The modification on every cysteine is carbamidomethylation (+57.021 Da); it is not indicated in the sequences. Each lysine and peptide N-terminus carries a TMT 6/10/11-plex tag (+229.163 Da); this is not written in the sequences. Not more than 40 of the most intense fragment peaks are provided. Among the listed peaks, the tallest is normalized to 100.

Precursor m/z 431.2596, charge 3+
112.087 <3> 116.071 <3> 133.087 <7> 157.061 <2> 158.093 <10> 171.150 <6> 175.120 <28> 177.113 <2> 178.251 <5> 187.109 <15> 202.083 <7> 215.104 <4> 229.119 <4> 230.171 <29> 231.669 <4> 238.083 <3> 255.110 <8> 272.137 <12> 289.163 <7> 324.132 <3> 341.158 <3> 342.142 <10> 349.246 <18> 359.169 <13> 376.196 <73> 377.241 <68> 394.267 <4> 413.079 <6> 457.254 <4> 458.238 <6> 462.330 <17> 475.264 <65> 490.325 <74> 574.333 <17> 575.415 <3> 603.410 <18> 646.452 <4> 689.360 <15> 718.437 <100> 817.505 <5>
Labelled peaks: 175.120 (y_1+ +R); 289.163 (y_2+ +N); 376.196 (y_3+ +S); 475.264 (y_4+ +V); 574.333 (y_5+ +V); 689.360 (y_6+ +D); 377.241 (b_1+ +F); 490.325 (b_2+ +I); 603.410 (b_3+ +L); 718.437 (b_4+ +D); 817.505 (b_5+ +V); 158.093 (y_1-NH3+); 272.137 (y_2-NH3+); 359.169 (y_3-NH3+); 457.254 (y_4-H2O+); 458.238 (y_4-NH3+); 349.246 (a_1+); 462.330 (a_2+); 575.415 (a_3+); 187.109 (internal VS); 202.083 (internal SN); 215.104 (internal DV); 229.119 (internal LD); 112.087 (imm(R-NH3)); 230.171 (tag ion)
ID: FILDVVSNR
Estimated probability: 99%
Alternatives: none in contention
Mods: only the fixed ones | Precursor error: +5.5 ppm | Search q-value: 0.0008 | From protein: 4Fe-4S ferredoxin-type domain-containing protein (Dhaf_3083, B8G045) | Location: 400-408 | Organism: Desulfitobacterium hafniense

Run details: Organism(s): Desulfitobacterium hafniense DCB-2. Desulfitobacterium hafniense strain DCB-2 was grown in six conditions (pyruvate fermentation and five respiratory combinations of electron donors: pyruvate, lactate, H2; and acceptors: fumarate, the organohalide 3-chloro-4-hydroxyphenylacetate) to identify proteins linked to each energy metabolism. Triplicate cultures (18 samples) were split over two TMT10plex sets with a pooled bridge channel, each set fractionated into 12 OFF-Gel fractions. Proteins were proteolysed with trypsin. The peptide ions were fragmented by HCD; the mass spectrometer was Orbitrap Fusion Lumos.